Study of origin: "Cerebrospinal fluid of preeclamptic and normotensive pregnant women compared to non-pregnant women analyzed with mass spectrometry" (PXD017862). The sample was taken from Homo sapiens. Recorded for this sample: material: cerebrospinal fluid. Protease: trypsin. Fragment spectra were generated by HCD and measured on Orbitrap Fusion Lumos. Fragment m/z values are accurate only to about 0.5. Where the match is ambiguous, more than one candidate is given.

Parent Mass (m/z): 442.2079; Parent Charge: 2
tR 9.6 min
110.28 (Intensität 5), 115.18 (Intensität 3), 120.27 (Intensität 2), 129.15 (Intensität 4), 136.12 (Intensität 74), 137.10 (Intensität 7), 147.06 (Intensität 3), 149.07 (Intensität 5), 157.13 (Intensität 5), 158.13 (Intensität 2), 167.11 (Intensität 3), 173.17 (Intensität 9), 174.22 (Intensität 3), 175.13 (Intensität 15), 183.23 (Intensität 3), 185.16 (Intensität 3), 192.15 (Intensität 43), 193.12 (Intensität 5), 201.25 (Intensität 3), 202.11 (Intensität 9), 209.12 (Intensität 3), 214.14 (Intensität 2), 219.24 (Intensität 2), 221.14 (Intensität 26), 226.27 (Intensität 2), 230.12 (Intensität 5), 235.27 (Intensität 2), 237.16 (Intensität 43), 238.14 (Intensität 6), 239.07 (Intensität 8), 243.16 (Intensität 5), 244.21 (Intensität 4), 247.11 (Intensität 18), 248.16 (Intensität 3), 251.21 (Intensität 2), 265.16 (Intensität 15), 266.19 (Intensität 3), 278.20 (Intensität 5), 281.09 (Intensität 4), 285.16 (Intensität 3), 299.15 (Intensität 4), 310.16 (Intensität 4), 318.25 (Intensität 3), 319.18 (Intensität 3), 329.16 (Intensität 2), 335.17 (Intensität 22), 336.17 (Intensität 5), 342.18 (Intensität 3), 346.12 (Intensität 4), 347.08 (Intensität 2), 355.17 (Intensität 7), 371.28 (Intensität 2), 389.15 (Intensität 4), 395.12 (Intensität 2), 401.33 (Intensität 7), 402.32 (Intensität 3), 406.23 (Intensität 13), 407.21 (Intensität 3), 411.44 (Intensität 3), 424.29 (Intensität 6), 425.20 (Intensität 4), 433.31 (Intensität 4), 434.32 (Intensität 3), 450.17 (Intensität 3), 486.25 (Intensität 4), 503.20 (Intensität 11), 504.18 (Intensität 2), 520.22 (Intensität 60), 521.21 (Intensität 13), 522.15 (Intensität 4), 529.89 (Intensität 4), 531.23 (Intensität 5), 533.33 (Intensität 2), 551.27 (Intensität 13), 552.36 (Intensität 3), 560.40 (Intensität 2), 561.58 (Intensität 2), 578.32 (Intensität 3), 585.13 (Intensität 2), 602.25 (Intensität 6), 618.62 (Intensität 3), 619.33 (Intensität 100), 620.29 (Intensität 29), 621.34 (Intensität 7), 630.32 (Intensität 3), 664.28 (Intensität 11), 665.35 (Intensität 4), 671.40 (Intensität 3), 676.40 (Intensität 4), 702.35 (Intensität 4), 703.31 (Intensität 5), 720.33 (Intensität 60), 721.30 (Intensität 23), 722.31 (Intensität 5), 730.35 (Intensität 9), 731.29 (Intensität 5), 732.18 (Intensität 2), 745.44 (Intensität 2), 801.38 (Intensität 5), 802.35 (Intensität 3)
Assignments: 157.13 -> y1-H2O+; 175.13 -> y1+; 237.16 -> a2+; 247.11 -> b2-H2O+; 265.16 -> b2+; 278.20 -> y2+; 389.15 -> y3-NH3+; 406.23 -> y3+; 407.21 -> y3+ isotope; 503.20 -> y4-NH3+; 504.18 -> y4-NH3+ isotope; 520.22 -> y4+; 521.21 -> y4+ isotope; 602.25 -> y5-NH3+; 619.33 -> y5+; 620.29 -> y5+ isotope; 702.35 -> y6-H2O+; 703.31 -> y6-NH3+; 720.33 -> y6+; 721.30 -> y6+ isotope
Match: YTVNQCR
Confidence: 0.99
Elemental formula: C36H58N12O12S
Calculated mass: 882.4018 Da
Precursor mass error: -0.6 ppm
Bonds covered: 6 of 6
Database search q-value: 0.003
Protein match: Ceruloplasmin (CP, P00450)
Protein positions: 713-719
Order taken from the database: none